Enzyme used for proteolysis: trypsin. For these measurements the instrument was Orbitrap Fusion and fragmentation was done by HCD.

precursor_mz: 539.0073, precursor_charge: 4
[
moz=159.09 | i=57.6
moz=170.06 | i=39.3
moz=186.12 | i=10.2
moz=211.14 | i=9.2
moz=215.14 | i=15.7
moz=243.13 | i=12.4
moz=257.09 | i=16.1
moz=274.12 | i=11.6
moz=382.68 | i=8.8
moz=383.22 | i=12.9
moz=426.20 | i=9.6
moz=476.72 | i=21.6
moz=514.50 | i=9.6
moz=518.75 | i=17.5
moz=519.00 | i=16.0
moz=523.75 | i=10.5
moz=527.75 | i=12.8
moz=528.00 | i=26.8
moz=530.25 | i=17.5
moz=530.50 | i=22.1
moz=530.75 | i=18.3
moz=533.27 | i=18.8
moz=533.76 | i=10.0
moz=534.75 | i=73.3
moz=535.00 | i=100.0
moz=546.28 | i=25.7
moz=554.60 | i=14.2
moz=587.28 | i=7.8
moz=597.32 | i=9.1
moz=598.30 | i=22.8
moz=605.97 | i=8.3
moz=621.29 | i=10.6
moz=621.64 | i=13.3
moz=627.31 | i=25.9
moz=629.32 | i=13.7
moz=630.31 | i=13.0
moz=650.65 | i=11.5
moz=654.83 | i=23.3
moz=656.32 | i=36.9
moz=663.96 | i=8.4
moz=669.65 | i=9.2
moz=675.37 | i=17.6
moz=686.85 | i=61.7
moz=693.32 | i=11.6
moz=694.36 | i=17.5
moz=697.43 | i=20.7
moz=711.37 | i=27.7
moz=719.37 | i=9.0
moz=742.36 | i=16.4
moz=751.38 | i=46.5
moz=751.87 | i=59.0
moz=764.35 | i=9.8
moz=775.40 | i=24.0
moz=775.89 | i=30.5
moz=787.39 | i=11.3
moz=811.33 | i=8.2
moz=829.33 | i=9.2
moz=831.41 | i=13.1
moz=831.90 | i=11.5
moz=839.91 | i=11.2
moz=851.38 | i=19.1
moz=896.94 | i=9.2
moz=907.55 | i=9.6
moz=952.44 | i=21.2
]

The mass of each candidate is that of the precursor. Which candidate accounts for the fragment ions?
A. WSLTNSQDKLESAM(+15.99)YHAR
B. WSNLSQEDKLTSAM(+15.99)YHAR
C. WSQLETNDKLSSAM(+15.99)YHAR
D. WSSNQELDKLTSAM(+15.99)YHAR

Choose D, WSSNQELDKLTSAM(+15.99)YHAR. b and y ions matched to peaks: 11 for A, 15 for B, 10 for C and 20 for D.

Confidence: 99%
Identified fragments:
159.09,Imm-W
274.12,b2
382.68,y6++
383.22,y3
426.20,y7++
476.72,y8++
533.27,y9++
534.75,parent-NH3++++
535.00,parent-NH3++++ isotope
546.28,y4
597.32,y10++
598.30,y15+++
627.31,y16+++
629.32,y5-CH4SO
654.83,y11++
656.32,y17+++
693.32,y5
711.37,y12++
764.35,y6
775.89,y13++
787.39,y7-CH4SO
831.41,y14-NH3++
839.91,y14++
851.38,y7
896.94,y15++
952.44,y8